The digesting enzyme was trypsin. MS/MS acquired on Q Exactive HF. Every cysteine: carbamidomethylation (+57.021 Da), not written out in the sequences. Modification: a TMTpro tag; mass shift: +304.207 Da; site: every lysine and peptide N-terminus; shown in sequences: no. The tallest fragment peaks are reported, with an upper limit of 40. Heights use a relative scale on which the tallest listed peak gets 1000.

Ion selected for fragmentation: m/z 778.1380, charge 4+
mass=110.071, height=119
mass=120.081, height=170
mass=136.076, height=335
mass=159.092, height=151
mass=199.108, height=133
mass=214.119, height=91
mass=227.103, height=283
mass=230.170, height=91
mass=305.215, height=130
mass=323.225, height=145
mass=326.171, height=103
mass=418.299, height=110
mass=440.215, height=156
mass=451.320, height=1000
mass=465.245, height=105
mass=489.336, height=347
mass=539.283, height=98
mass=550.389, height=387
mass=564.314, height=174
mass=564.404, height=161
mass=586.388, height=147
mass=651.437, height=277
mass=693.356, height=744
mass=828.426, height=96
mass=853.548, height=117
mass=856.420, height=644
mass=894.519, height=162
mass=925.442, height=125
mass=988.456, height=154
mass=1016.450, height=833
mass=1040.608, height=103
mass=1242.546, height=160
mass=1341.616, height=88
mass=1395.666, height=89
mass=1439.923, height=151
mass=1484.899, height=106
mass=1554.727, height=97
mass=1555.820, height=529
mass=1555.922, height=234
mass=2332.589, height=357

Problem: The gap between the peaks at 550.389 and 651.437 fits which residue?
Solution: The interval measures 101.048 and matches threonine (T), residue mass 101.048.

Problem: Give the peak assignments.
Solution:
451.320	y1
1016.450	b5
693.356	b3
856.420	b4
1555.820	y11
550.389	y2
136.076	Y immonium
227.103	internal PE
651.437	y3
564.314	b2
894.519	y5
1242.546	b7
440.215	internal PEVN
988.456	a5
159.092	W immonium
199.108	internal PE-28
305.215	cleaved tag
465.245	b1
326.171	internal PEV
539.283	internal PEVNV
1554.727	b10
828.426	a4
214.119	internal VN
1341.616	b8

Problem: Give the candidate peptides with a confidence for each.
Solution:
1. CVEYCPEVNVMVTGSWDQTVK: very high, 99%